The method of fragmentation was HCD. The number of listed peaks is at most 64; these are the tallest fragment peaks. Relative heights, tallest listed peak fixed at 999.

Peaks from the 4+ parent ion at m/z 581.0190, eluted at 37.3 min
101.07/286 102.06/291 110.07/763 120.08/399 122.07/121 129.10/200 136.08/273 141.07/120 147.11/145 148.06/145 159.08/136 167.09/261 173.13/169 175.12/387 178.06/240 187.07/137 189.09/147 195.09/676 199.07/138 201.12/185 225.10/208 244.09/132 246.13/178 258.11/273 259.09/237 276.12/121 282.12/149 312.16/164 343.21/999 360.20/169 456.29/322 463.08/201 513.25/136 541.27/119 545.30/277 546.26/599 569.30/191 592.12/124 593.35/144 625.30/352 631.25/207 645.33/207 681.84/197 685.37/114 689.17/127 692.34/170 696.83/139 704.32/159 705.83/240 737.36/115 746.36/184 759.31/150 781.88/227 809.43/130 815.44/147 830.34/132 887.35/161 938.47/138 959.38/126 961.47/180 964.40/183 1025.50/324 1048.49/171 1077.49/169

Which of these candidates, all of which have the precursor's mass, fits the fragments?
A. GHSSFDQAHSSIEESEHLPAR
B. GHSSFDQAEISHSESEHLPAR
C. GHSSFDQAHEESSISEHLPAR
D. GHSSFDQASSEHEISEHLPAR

B. Matching the b and y ions to the spectrum gives 13 for A, 18 for B, 12 for C and 12 for D.

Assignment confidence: 99%
Annotated peaks: 343.21: y3, 110.07: imm(H), 195.09: b2, 120.08: imm(F), 175.12: y1, 625.30: y11^2+, 1025.50: y9, 456.29: y4, 102.06: imm(E), 101.07: imm(Q), 167.09: a2, 781.88: y14^2+, 225.10: internal HS, 631.25: b6, 681.84: y12^2+, 201.12: internal IS, 746.36: y13^2+, 173.13: internal IS-28, 759.31: b7, 282.12: b3, 593.35: y5, 938.47: y8, 513.25: y9^2+, 244.09: internal DQ, 830.34: b8, 809.43: y7, 959.38: b9, 737.36: y13-18^2+